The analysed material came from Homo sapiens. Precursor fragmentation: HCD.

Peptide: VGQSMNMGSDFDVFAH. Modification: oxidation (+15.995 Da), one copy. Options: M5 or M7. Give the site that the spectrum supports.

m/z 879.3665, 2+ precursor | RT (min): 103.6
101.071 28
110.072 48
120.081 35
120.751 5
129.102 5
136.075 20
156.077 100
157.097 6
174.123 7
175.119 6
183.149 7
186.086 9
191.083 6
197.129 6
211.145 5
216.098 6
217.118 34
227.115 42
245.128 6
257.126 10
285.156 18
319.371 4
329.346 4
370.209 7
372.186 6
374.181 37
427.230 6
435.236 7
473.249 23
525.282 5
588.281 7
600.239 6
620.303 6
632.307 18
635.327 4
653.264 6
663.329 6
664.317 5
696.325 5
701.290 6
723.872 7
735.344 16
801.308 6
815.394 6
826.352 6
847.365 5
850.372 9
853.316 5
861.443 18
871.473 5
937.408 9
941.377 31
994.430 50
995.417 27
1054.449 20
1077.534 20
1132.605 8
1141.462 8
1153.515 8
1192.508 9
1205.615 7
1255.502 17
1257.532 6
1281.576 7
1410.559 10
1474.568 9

y(10) at 1141.462 and y(11) at 1255.502: consistent with M7, not with M5. The modification resides on M7; written in full, VGQSMNM(ox)GSDFDVFAH.

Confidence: 0.99
Annotated peaks: 101.071 [immonium Q] | 110.072 [immonium H] | 120.081 [immonium F] | 129.102 [a(2)] | 156.077 [y(1)] | 157.097 [b(2)] | 186.086 [internal-GQ] | 216.098 [internal-QS] | 227.115 [y(2)] | 285.156 [b(3)] | 372.186 [b(4)] | 374.181 [y(3)] | 473.249 [y(4)] | 588.281 [y(5)] | 600.239 [b(6)-17] | 735.344 [y(6)] | 847.365 [precursor-64^2+] | 850.372 [y(7)] | 937.408 [y(8)] | 994.430 [y(9)] | 1141.462 [y(10)] | 1255.502 [y(11)]